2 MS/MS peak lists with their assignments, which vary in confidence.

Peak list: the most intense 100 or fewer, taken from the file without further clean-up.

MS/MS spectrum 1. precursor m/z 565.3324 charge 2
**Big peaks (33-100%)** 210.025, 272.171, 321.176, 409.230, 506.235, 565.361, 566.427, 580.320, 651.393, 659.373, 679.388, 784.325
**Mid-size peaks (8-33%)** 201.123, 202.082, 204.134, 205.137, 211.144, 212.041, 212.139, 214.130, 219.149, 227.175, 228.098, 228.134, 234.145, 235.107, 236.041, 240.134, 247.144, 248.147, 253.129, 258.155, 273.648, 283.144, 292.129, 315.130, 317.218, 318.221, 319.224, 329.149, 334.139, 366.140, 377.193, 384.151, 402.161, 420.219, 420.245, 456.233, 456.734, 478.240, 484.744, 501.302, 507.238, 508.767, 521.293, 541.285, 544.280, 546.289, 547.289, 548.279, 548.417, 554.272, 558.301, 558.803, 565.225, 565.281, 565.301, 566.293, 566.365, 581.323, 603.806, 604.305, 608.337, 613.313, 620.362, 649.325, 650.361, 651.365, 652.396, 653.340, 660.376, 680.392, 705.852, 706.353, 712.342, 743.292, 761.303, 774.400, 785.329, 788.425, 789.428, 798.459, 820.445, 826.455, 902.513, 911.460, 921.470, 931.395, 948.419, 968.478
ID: none found

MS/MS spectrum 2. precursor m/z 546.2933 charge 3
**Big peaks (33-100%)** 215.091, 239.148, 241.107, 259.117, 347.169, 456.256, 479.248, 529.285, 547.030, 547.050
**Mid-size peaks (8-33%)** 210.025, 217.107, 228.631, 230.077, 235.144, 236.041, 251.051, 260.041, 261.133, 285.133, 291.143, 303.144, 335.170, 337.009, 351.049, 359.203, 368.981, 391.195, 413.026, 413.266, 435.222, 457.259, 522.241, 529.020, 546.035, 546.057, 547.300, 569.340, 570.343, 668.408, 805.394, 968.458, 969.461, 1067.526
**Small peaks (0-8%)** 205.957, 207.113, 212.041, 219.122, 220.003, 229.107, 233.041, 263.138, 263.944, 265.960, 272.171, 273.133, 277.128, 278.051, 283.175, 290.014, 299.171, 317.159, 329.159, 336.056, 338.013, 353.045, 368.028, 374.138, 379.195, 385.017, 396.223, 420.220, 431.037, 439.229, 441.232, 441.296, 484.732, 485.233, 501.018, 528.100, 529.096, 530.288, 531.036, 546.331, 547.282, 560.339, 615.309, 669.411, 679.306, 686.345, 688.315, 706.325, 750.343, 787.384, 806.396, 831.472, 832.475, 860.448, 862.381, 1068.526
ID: no peptide assigned

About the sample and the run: Taxon: Mus musculus. The study tests whether endogenous VGLL3 interacts with DDX5 in mouse cardiac myofibroblasts. VGLL3 was immunoprecipitated with a custom anti-VGLL3 antibody or control IgG from cells treated with control siRNA or Vgll3 siRNA, and VGLL3 and DDX5 peptides were quantified by parallel reaction monitoring. Sample conditions: material: cardiac myofibroblasts; genotype: Vgll3 knockdown (siRNA); treatment: control IgG immunoprecipitation; extract: immunoprecipitate, on-bead tryptic digest; method: nanoLC-MS/MS parallel reaction monitoring. Cleavage enzyme: trypsin. Fragmentation was carried out by HCD.